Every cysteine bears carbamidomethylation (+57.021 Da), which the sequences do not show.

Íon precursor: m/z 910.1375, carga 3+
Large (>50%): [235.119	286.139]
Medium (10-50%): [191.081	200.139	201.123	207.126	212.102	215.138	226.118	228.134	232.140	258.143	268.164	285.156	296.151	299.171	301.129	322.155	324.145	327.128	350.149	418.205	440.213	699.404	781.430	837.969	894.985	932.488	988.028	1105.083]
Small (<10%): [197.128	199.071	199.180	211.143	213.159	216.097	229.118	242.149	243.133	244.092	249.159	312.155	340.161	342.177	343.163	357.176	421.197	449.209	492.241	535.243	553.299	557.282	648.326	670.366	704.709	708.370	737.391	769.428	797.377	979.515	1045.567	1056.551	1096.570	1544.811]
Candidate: N[Deamidated]GIYAPHWNINANSLLYVIRGEGR, fairly high, 85%
Modified residues: deamidation on N1
Calculated monoisotopic mass: 2727.3881 Da
Cleavages seen: 10 of 23
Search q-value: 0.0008
Observed mass: 2727.391 Da
Residues the ladder does not order: N1-I3, N11-R20, G21-E22, G23-R24
Annotated peaks: 232.140 y2, 418.205 y4, 781.430 y14^2, 837.969 y15^2, 894.985 y16^2, 988.028 y17^2, 1056.551 y18^2, 1105.083 y19^2, 286.139 b3, 449.209 b4, 557.282 y5-NH3, 670.366 y6-NH3, 769.428 y7-NH3, 932.488 y8-NH3, 1045.567 y9-NH3, 1544.811 y14-NH3, 979.515 y17-NH3^2, 1096.570 y19-NH3^2, 258.143 a3, 244.092 int GEG, 299.171 int INA, 342.177 int NIN, 421.197 int PHW, 535.243 int PHWN, 648.326 int PHWNI

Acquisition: Proteins were cut into peptides with trypsin. Fragmentation by HCD.